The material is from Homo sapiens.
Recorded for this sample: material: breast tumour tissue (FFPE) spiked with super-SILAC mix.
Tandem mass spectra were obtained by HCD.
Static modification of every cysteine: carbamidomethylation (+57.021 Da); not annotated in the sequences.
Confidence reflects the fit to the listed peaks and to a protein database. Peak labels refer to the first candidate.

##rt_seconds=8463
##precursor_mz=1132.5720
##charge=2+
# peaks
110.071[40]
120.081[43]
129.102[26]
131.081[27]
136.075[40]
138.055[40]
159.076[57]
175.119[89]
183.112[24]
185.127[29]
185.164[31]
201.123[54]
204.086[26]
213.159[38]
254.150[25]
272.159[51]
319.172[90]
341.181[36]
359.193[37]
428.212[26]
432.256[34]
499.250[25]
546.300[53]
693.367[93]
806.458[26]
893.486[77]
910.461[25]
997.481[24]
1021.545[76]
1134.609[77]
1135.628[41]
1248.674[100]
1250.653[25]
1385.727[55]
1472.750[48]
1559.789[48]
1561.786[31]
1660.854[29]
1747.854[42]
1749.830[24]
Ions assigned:
175.119: y1
319.172: y3
432.256: y4
546.300: y5
693.367: y6
806.458: y7
893.486: y8
1021.545: y9
1248.674: y11
1385.727: y12
1472.750: y13
1559.789: y14
1660.854: y15
1747.854: y16
159.076: b2
272.159: b3
359.193: b4
254.150: b3-H2O
341.181: b4-H2O
428.212: b5-H2O
499.250: b6-H2O
131.081: a2
183.112: internal LS-H2O
185.127: internal AL
201.123: internal LS
110.071: imm(H)
120.081: imm(F)
Matches: {"SALSSASTSSHNLQSIFNIGSR": "99%"}
Formula: C94H154N30O35 | Explained intensity: 75% | Bonds covered: 17 of 21 | Protein's organism: Homo sapiens